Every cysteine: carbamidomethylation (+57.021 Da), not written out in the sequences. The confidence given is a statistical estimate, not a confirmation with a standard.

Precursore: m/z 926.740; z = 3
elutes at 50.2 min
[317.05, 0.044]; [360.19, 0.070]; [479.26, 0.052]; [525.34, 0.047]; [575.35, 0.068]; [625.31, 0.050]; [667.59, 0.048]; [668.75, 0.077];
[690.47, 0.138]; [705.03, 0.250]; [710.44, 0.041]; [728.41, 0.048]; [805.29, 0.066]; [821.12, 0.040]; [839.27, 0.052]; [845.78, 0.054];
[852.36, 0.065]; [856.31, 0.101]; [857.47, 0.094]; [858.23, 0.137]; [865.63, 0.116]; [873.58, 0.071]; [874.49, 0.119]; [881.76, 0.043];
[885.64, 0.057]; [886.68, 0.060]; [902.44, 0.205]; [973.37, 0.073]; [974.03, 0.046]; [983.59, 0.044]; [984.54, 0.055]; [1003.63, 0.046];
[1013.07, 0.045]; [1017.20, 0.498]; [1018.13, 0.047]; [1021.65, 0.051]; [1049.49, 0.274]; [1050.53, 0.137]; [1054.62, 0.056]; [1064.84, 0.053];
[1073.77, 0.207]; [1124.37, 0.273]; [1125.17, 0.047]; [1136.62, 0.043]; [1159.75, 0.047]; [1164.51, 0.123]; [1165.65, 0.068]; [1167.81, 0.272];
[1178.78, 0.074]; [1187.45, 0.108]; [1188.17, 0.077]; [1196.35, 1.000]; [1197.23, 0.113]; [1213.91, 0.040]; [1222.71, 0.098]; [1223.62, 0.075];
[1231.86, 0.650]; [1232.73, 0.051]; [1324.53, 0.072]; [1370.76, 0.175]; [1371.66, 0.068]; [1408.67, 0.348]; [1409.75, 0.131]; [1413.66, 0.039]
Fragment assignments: 575.35 [y5], 690.47 [y6], 805.29 [y7], 902.44 [y8], 1049.49 [y9], 525.34 [y9 2+], 1164.51 [y10], 1408.67 [y12], 705.03 [y12 2+], 1017.20 [y18 2+], 1073.77 [y19 2+], 1124.37 [y20 2+], 1167.81 [y21 2+], 1196.35 [y22 2+], 1231.86 [y23 2+], 1370.76 [b14], 865.63 [b17 2+], 1222.71 [y23-H2O 2+], 728.41 [b8-H2O], 360.19 [a4], 1050.53 [y9 isotope], 1165.65 [y10 isotope], 1371.66 [b14 isotope], 1409.75 [y12 isotope]
Proposed sequence: MGQAGSTISNSHAQPFDFPDDS[Formyl]QNAK
Assignment confidence: medium
Not ruled out: none

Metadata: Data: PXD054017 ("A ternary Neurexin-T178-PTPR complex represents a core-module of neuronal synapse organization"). Species in the dataset: Mus musculus and Rattus norvegicus. The sample: material: brain membrane fraction; treatment: affinity purification with anti-XKR6; method: Orbitrap Elite, CID top10. Protease for the digest: trypsin. MS2 resolution: low (0.5 m/z tolerance).